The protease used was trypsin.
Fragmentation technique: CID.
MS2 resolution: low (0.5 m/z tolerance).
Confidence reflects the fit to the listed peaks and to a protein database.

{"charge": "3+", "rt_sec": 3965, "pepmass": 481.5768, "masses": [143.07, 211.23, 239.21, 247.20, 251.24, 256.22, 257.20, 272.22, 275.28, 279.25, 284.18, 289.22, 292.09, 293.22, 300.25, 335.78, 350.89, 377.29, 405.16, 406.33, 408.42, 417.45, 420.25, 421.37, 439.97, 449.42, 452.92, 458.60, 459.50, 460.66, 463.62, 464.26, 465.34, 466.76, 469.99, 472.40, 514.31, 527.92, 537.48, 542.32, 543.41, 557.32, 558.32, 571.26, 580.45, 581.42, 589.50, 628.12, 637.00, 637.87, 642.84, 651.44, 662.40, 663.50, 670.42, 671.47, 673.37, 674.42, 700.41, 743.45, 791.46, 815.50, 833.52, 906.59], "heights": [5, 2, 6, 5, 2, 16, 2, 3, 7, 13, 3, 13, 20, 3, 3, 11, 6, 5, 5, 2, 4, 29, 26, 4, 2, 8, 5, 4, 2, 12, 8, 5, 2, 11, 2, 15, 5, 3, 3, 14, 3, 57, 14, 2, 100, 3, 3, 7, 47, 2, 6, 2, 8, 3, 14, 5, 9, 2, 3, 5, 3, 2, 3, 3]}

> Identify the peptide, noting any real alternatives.
(cam)-ILSQEDYFDKK
Match probability: 85%
Close rivals: none

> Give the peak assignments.
- 275.28: y2
- 700.41: y5
- 350.89: y5++
- 815.50: y6
- 408.42: y6++
- 580.45: y9++
- 637.00: y10++
- 284.18: b2
- 743.45: b6
- 906.59: b7
- 256.22: a2